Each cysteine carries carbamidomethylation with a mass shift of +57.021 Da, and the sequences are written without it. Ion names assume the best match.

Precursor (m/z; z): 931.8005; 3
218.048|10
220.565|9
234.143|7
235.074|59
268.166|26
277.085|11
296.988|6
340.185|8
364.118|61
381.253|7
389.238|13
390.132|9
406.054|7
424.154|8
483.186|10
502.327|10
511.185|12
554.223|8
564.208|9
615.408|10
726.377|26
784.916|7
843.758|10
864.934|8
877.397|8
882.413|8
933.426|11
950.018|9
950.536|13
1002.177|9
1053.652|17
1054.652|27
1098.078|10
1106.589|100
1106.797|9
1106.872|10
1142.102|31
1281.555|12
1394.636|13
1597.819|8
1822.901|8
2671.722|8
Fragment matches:
- y3 +LEK, 389.238
- y4 +L, 502.327
- y5 +L, 615.408
- y9, 1053.652
- y18²⁺, 950.018
- y21²⁺ +PSE, 1106.589
- y22²⁺ +A, 1142.102
- b2 +SM[+15.9949], 235.074
- b3 +E, 364.118
- b4 +F, 511.185
- y21-NH3²⁺, 1098.078
- b5-H2O, 564.208
- a4, 483.186
- int. M[+15.9949]E, 277.085
- int. PLE, 340.185
- int. M[+15.9949]EF, 424.154
Putative peptide: SM[+15.9949]EFAPSEGAGTQDSTKPLEVLLLEK - probable, 90%
Modified residues: oxidation on M2; Backbone bonds with an ion: 9 of 25; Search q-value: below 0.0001; Protein match: Homeobox protein cut-like 1 (Cux1, P53564); Position in protein: 361-386; Species: Mus musculus

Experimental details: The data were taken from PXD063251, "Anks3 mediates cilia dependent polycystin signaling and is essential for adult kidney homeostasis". The sample comes from Mus musculus. Recorded for this sample: strain: Pkd1 flox/flox; Pax8rtTA; TetOCre; material: primary kidney cell culture; extract: anti-Anks3 immunoprecipitate, 75 kDa gel band. The proteins were cleaved with trypsin. The data come from Q Exactive Plus.